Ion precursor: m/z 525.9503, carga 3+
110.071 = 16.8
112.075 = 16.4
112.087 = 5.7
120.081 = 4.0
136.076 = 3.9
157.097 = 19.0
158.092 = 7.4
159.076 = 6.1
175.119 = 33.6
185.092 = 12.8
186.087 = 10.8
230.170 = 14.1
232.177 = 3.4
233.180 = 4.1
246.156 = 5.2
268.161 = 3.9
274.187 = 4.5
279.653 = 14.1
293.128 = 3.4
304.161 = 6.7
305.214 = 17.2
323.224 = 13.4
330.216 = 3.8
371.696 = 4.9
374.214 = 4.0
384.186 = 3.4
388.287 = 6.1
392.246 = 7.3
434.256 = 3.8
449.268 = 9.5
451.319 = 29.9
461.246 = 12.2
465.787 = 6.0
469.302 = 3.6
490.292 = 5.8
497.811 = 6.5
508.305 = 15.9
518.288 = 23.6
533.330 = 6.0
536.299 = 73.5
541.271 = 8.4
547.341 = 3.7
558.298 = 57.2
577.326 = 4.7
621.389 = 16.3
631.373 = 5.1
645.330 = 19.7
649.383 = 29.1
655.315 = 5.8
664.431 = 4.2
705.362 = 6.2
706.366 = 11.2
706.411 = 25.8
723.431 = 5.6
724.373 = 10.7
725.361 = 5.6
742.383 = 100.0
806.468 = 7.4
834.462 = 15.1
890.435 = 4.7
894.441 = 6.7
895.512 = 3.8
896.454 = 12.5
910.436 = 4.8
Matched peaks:
175.119 → y1 +R
374.214 → y3 +AQ
461.246 → y4 +S
558.298 → y5 +P
279.653 → y5^2
645.330 → y6 +S
742.383 → y7 +P
371.696 → y7^2
392.246 → b1 +(+304.21)-S
449.268 → b2 +G
536.299 → b3 +S
649.383 → b4 +L
706.411 → b5 +G
834.462 → b6 +Q
158.092 → y1-NH3
541.271 → y5-NH3
724.373 → y7-H2O
725.361 → y7-NH3
910.436 → y9-NH3
518.288 → b3-H2O
631.373 → b4-H2O
508.305 → a3
621.389 → a4
806.468 → a6
157.097 → int(PS-CO)
159.076 → int(SA)
185.092 → int(PS)
186.087 → int(GQ)
384.186 → int(PSAQ)
112.087 → Imm-R-NH3
305.214 → cleaved tag
What it could be:
1) (+304.21)-SGSLGQPSPSAQR, high
PTMs: a TMTpro tag on the N-terminus
Molecular formula: C59[13C]7H111N19[15N]2O23
Monoisotopic mass: 1574.8337 Da
Mass error: -2.9 ppm
Explained intensity: 71%
Bond coverage: 11 of 12
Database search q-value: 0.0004

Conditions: The biological source of the sample is Homo sapiens. The protein sample was treated with trypsin for digestion. Fragmentation: HCD; instrument: Orbitrap Exploris 480.